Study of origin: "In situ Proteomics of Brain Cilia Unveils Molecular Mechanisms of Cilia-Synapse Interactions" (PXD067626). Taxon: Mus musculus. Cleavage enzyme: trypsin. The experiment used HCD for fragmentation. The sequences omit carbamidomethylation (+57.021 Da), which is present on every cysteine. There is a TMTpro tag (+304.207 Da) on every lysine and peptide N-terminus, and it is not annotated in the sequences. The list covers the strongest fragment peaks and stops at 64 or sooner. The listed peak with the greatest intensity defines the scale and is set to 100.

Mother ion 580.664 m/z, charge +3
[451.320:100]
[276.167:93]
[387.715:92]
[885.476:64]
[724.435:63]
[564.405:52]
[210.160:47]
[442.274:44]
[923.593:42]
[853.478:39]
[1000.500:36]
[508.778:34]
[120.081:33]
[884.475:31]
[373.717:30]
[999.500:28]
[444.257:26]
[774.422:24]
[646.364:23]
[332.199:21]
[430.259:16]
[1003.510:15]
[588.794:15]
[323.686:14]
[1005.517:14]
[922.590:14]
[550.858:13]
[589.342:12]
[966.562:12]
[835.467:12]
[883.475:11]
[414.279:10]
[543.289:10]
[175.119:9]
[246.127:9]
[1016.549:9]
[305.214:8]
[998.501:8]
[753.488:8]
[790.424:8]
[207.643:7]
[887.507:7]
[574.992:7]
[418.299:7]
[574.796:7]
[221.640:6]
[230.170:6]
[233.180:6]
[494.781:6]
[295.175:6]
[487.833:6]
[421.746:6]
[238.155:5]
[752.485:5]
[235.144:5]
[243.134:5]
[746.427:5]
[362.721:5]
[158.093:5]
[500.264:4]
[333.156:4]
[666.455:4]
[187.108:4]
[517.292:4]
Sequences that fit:
  HFGQLECLK, secure, 99%
Modifications: only the fixed ones; Chemical formula: C66[13C]14H128N16[15N]4O20S; Calculated mass: 1738.9686 Da; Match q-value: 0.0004; Protein: AP-1 complex subunit gamma-1 (Ap1g1, P22892); Location: 64-72; Species: Mus musculus; Neutral mass: 1738.970 Da; Stretches of unproven order: none
Annotation:
451.320,y1+
564.405,y2+
724.435,y3+
362.721,y3++
853.478,y4+
966.562,y5+
442.274,b1+
221.640,b1++
589.342,b2+
295.175,b2++
646.364,b3+
323.686,b3++
774.422,b4+
387.715,b4++
887.507,b5+
444.257,b5++
1016.549,b6+
508.778,b6++
588.794,b7++
835.467,y4-H2O+
500.264,b6-NH3++
414.279,a1+
746.427,a4+
574.992,prec-NH3+++
243.134,int. LE
333.156,int. FGQ
120.081,immonium F
305.214,whole tag